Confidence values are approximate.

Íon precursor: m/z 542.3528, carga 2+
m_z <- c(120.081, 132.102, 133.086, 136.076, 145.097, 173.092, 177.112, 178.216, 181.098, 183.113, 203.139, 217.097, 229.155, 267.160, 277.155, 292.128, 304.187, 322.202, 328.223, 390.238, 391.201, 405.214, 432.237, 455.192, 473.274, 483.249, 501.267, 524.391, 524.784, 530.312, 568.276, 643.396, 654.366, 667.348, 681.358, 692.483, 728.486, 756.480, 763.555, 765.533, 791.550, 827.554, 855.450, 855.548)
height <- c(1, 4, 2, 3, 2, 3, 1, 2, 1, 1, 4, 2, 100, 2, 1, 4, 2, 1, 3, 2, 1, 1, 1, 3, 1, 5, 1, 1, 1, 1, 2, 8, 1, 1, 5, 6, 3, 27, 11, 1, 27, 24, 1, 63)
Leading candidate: M(+15.99)RLLLLVPL
ID confidence: 0.99
Modified residues: oxidation on M1
Formula: C51H94N12O11S
Monoisotopic mass: 1082.6886 Da
Precursor error: +2.3 ppm
Share of listed intensity explained: 79%
Bond coverage: 5 of 8
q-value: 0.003
Observed mass: 1082.691 Da
Order taken from the database: M1-L4
Annotation: y1 = 132.102; y2 = 229.155; y3 = 328.223; b4 = 530.312; b5 = 643.396; b5++ = 322.202; b6 = 756.480; b7 = 855.548; b6-CH4SO = 692.483; b7-CH4SO = 791.550; a6 = 728.486; a7 = 827.554

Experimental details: The biological material was derived from Homo sapiens. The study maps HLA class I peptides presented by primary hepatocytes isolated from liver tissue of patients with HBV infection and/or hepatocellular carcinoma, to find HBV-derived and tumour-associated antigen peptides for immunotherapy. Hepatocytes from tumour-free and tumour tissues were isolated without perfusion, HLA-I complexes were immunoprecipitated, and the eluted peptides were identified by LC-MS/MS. Sample conditions: extract: HLA-I bound peptides (immunoprecipitation). No digest: the peptides were measured without adding a protease. Recorded with HCD fragmentation (instrument: Orbitrap Fusion Lumos).